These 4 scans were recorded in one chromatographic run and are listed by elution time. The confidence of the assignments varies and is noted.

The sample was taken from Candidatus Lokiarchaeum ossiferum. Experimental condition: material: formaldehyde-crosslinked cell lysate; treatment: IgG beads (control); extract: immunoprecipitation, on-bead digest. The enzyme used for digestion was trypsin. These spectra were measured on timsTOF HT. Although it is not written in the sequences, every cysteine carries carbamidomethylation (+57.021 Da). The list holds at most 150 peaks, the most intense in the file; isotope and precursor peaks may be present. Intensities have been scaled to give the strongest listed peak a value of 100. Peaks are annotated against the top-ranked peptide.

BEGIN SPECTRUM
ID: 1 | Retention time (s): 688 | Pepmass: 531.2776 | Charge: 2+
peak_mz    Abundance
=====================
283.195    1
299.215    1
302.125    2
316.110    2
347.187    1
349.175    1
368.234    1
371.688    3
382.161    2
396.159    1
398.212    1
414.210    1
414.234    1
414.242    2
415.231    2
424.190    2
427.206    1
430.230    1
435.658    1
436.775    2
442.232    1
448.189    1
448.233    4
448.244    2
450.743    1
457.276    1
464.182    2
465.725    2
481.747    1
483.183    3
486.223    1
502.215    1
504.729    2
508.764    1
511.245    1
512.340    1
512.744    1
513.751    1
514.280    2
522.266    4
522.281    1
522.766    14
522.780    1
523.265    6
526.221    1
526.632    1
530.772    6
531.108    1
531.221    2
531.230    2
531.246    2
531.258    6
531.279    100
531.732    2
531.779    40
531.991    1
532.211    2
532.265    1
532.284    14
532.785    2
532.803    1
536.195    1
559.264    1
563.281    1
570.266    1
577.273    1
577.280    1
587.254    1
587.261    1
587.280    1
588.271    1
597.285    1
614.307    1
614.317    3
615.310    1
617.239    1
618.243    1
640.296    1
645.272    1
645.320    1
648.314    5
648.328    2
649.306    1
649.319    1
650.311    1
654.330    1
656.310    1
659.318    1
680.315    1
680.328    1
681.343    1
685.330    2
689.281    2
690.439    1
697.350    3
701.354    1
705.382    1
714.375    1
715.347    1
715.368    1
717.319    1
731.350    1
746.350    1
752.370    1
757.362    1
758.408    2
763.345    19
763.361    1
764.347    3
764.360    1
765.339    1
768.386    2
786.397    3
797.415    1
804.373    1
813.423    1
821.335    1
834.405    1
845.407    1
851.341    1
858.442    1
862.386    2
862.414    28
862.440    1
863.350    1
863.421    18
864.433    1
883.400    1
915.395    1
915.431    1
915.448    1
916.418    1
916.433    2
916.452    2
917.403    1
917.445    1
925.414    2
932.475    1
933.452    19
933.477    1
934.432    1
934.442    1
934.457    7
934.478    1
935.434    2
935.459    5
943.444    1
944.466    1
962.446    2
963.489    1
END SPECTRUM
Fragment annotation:
mz,ion
347.19,y3
448.24,y4
577.28,y5
648.31,y6
763.35,y7
862.41,y8
933.45,y9
414.23,b4
614.32,b6
715.37,b7
786.40,b8
915.45,b9
430.23,y4-H2O
559.26,y5-H2O
916.43,y9-NH3
597.29,b6-NH3
697.35,b7-H2O
349.18,b7-H2O++
768.39,b8-H2O
522.27,precursor-H2O++
522.77,precursor-NH3++
531.28,precursor++
523.27,precursor-NH3++ isotope
531.78,precursor++ isotope
649.32,y6 isotope
764.35,y7 isotope
863.42,y8 isotope
First choice: KAVDAETAEK, high, 99%

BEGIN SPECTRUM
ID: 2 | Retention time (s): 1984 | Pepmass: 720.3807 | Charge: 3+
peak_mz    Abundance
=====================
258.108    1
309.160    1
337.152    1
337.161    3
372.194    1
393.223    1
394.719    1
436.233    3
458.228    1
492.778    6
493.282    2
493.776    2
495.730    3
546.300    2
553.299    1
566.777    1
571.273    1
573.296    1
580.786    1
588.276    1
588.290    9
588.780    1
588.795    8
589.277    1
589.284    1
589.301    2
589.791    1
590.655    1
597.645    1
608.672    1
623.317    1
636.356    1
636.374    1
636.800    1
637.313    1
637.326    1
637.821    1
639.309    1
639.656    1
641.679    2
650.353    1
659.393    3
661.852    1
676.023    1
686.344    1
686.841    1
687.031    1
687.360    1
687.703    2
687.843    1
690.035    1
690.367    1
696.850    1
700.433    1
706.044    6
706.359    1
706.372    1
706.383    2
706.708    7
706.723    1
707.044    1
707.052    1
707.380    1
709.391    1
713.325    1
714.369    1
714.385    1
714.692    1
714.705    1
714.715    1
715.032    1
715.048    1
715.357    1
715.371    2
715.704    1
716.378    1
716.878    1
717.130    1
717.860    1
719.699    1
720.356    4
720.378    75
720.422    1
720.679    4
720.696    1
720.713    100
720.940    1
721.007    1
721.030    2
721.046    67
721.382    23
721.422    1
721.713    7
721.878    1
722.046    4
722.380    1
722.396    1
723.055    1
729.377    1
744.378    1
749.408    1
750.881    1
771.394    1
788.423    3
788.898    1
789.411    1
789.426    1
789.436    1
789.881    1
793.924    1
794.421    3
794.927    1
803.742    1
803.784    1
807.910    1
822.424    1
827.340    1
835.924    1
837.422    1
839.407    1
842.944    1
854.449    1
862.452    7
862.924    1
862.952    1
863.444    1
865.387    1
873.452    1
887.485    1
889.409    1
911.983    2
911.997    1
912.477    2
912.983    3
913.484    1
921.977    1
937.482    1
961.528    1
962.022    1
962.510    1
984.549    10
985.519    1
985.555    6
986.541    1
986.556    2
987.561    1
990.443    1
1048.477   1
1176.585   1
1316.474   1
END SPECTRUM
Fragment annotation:
mz,ion
546.30,y6
659.39,y7
788.42,y8
394.72,y8++
887.49,y9
984.55,y10
492.78,y10++
793.92,y16++
862.45,y17++
911.98,y18++
961.53,y19++
687.03,y20+++
337.16,b3
436.23,b4
573.30,b5
729.38,b7
889.41,b8
990.44,b9
495.73,b9++
588.29,b11++
686.34,b13++
750.88,b14++
835.92,b16++
771.39,y8-NH3
714.37,precursor-H2O+++
714.69,precursor-NH3+++
720.38,precursor+++
393.22,internal VVHG
553.30,internal PVEIGG
493.28,y10++ isotope
588.80,b11++ isotope
589.30,b11++ 2nd isotope
686.84,b13++ isotope
687.36,y20+++ isotope
714.71,precursor-H2O+++ isotope
715.03,precursor-NH3+++ isotope
715.37,precursor-NH3+++ 2nd isotope
715.70,precursor-NH3+++ 3rd isotope
789.43,y8 isotope
862.95,y17++ isotope
912.48,y18++ isotope
912.98,y18++ 2nd isotope
913.48,y18++ 3rd isotope
962.02,y19++ isotope
985.56,y10 isotope
986.56,y10 2nd isotope
987.56,y10 3rd isotope
First choice: (+43.01)-GHVVHGVCTGKPVEIGGSLGR, medium, 75% or none of these, very low, 25%

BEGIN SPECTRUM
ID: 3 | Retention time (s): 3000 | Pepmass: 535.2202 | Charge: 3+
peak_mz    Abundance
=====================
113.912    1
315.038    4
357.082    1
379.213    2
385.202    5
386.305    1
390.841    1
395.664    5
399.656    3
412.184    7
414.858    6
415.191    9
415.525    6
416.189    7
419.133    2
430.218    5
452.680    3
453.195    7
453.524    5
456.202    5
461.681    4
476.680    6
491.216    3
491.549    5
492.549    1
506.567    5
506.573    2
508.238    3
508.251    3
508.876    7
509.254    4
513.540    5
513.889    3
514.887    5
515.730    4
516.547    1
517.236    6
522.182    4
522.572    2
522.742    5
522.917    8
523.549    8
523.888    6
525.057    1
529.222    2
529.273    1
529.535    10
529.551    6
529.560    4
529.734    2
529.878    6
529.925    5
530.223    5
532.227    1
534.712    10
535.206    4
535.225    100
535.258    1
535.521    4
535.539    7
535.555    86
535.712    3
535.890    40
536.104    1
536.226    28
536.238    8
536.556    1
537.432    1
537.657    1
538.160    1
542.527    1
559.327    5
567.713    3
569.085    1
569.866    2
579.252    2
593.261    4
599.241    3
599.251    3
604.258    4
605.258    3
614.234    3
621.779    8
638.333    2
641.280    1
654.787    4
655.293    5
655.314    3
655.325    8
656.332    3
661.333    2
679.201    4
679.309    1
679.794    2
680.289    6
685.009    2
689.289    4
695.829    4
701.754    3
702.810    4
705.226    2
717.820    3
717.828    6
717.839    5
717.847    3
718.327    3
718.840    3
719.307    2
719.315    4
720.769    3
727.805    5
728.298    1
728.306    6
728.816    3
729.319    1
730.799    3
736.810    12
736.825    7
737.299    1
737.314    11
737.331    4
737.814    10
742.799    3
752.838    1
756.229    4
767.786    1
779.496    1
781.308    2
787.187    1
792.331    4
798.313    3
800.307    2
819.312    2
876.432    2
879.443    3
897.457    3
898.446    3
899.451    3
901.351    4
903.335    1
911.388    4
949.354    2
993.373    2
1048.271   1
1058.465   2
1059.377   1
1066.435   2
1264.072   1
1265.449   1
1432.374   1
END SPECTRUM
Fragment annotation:
mz,ion
379.21,y3
593.26,y9++
621.78,y10++
414.86,y10+++
679.31,y11++
736.81,y12++
798.31,b7
399.66,b7++
911.39,b8
456.20,b8++
1058.47,b9
529.73,b9++
515.73,y8-H2O++
727.81,y12-H2O++
728.31,y12-NH3++
529.22,precursor-H2O+++
529.55,precursor-NH3+++
535.23,precursor+++
737.31,y12++ isotope
737.81,y12++ 2nd isotope
First choice: MDDGHLEIFEGFR, carrying a calcium ion in place of two protons (+37.947 Da) at an undetermined site, fairly high, 90%

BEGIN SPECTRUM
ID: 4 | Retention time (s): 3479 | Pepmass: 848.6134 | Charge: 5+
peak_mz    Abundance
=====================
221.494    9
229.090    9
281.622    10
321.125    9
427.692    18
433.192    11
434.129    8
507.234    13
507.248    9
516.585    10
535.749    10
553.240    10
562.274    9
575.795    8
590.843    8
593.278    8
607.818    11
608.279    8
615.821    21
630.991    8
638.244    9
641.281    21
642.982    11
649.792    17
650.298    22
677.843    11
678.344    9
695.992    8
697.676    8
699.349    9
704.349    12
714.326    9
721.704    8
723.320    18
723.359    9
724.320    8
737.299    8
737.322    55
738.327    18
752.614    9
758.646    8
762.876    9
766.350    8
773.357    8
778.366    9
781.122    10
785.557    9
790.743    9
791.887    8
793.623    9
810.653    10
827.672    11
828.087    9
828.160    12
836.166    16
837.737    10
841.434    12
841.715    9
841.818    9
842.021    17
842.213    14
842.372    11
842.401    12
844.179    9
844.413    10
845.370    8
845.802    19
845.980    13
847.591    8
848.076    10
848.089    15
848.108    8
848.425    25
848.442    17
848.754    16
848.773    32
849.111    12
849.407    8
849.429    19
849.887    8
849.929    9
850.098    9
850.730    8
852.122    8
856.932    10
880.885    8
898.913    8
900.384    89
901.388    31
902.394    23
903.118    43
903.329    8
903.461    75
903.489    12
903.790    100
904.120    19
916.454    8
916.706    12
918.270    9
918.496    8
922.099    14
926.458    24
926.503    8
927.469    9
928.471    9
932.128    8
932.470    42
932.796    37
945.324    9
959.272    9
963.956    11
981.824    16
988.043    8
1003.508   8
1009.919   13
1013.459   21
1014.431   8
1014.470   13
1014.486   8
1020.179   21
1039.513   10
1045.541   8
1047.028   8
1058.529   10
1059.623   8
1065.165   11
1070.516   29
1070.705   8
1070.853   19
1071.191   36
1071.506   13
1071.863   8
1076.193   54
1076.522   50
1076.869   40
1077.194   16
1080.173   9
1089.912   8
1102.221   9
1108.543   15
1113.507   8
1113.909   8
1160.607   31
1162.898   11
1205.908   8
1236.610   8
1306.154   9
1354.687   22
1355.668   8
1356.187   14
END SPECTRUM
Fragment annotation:
mz,ion
737.32,y6
900.38,y7
1013.46,y8
507.25,y8++
1070.52,y9
535.75,y9++
1039.51,y18++
922.10,y24+++
507.23,y4-H2O
650.30,b6-NH3
1071.51,b20-H2O++
738.33,y6 isotope
901.39,y7 isotope
902.39,y7 2nd isotope
1014.47,y8 isotope
First choice: TPNEKPSYEALGVSSQKEDVHSALKN(+0.98)IDQGLYPDAFCK selected as M+2, very low, 20% or TPN(+0.98)EKPSYEALGVSSQKEDVHSALKNIDQGLYPDAFCK selected as M+2, very low, 10% or TPNEKPSYEALGVSSQKEDVHSALKNIDQGLYPDAFCK selected as M+3, very low, 5% or none of these, medium, 65%
Either deamidation, or the instrument picked a heavier isotope.